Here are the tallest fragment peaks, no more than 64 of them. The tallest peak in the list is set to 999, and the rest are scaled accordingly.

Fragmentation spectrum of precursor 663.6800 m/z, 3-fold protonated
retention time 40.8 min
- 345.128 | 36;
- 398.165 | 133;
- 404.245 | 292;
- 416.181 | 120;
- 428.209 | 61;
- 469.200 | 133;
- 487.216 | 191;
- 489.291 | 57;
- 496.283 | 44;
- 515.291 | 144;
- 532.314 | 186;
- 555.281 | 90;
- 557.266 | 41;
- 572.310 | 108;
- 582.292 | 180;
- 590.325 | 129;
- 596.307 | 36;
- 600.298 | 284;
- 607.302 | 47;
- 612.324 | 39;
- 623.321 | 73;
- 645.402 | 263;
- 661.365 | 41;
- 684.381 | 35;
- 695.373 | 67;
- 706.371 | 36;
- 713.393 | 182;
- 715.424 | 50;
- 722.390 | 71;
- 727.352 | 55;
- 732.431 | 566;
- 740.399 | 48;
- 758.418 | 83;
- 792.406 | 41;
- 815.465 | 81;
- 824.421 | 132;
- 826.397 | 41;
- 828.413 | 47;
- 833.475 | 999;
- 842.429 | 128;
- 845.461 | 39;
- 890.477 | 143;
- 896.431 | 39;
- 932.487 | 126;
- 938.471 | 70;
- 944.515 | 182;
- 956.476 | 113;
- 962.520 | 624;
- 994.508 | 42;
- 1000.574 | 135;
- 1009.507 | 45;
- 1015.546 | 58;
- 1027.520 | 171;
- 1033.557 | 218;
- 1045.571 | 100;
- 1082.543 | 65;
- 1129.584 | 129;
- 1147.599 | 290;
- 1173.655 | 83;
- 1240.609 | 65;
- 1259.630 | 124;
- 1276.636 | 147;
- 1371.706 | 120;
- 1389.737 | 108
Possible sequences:
1) AGATDAILENAETSLQLGSK, confident
Calculated monoisotopic mass: 1988.0062 Da
Error: +6.0 ppm
Matched intensity: 76%
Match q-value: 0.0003
Neutral mass: 1988.018 Da
Fragment matches: y8 (833.475); y9 (962.520); y7 (732.431); y4 (404.245); y11 (1147.599); b7 (600.298); y6 (645.402); y10 (1033.557); b6 (487.216); y5 (532.314); y9-H2O (944.515); b8 (713.393); b7-H2O (582.292); b11 (1027.520); y12 (1276.636); y5-NH3 (515.291); b6-H2O (469.200); b5-H2O (398.165); b9-H2O (824.421); y11-H2O (1129.584); b9 (842.429); y12-NH3 (1259.630); y13-H2O (1371.706); b5 (416.181); b10 (956.476); a7 (572.310); y13 (1389.737); y8-H2O (815.465); b10-H2O (938.471); y13++ (695.373); y10-H2O (1015.546); b11-H2O (1009.507)

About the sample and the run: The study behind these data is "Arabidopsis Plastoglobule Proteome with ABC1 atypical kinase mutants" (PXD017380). Origin (species): Arabidopsis thaliana. Recorded for this sample: strain: Col-0; time: 2.5 weeks growth; medium: soil, 16 hour photoperiod. The sample was digested using trypsin. The experiment used Q Exactive as its mass spectrometer.